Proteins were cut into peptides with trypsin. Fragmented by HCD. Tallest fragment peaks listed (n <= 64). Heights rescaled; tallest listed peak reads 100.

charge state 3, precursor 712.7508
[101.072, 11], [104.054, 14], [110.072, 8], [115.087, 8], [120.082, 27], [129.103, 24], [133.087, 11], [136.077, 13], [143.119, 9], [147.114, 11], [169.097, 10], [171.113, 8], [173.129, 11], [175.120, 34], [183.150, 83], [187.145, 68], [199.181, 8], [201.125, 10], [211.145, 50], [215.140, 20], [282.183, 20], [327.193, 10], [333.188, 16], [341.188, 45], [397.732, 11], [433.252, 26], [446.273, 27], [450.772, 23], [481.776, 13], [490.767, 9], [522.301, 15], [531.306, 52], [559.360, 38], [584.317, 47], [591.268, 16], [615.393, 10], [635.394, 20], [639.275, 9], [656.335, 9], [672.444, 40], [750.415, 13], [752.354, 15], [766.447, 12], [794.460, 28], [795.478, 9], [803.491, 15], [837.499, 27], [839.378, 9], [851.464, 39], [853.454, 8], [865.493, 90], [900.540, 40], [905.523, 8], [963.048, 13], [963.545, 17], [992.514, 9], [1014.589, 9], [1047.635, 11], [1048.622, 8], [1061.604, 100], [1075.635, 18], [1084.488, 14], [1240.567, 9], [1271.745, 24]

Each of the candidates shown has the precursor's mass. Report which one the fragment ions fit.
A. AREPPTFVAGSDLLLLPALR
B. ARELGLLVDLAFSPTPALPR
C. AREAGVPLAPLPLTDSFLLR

Selected: C, AREAGVPLAPLPLTDSFLLR.

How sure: confident, 99%
Fragment annotation:
* 120.082 = Imm-F
* 169.097 = internal-AP
* 175.120 = y(1)
* 183.150 = internal-PL-CO
* 187.145 = internal-LT-CO
* 211.145 = internal-PL
* 215.140 = internal-LT
* 282.183 = internal-PLA
* 341.188 = b(7)++
* 397.732 = b(8)++
* 433.252 = b(9)++
* 481.776 = b(10)++
* 522.301 = y(9)-H2O++
* 531.306 = y(9)++
* 584.317 = b(6)
* 635.394 = y(5)
* 750.415 = y(6)
* 794.460 = b(8)
* 837.499 = a(9)
* 851.464 = y(7)
* 865.493 = b(9)
* 1047.635 = a(11)
* 1061.604 = y(9)
* 1075.635 = b(11)
* 1271.745 = y(11)